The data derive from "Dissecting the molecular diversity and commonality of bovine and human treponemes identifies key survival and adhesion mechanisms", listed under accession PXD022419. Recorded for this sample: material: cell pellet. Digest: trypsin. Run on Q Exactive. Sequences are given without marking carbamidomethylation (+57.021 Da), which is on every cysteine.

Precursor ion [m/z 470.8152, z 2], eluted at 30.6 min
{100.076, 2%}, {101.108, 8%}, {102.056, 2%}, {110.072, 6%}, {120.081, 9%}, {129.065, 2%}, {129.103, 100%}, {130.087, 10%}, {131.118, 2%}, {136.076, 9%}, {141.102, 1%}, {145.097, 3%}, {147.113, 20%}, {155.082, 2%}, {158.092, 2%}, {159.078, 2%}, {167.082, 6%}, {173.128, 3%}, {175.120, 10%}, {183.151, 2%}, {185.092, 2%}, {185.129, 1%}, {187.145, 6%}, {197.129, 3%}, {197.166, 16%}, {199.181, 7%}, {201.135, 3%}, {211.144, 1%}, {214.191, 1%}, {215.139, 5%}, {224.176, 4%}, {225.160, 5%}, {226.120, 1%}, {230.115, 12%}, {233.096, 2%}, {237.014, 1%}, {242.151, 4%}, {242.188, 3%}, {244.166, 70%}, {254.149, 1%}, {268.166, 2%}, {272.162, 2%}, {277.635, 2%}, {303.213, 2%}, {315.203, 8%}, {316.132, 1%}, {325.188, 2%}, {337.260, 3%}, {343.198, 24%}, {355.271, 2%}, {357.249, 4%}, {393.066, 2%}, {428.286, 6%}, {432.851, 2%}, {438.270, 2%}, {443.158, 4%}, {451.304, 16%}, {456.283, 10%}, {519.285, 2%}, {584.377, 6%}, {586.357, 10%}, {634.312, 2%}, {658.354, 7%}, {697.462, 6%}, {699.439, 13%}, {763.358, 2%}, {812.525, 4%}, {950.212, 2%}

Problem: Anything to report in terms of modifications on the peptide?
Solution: No, nothing to report.

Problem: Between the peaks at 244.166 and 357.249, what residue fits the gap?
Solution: Difference 113.083, in line with leucine or isoleucine (L/I) (residue mass 113.084).

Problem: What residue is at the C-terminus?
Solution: That is lysine (K).

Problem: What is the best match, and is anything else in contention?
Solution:
1. KLITGALPK [confident]

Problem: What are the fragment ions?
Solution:
* 101.108 = a1
* 129.103 = y1-H2O
* 130.087 = y1-NH3
* 147.113 = y1
* 214.191 = a2
* 224.176 = b2-H2O
* 225.160 = b2-NH3
* 230.115 = TGA internal
* 242.151 = GAL internal
* 242.188 = b2
* 244.166 = y2
* 254.149 = ITG-H2O internal
* 272.162 = ITG internal
* 337.260 = b3-H2O
* 343.198 = ITGA internal
* 355.271 = b3
* 357.249 = y3
* 428.286 = y4
* 584.377 = b6
* 586.357 = y6
* 697.462 = b7
* 699.439 = y7
* 812.525 = y8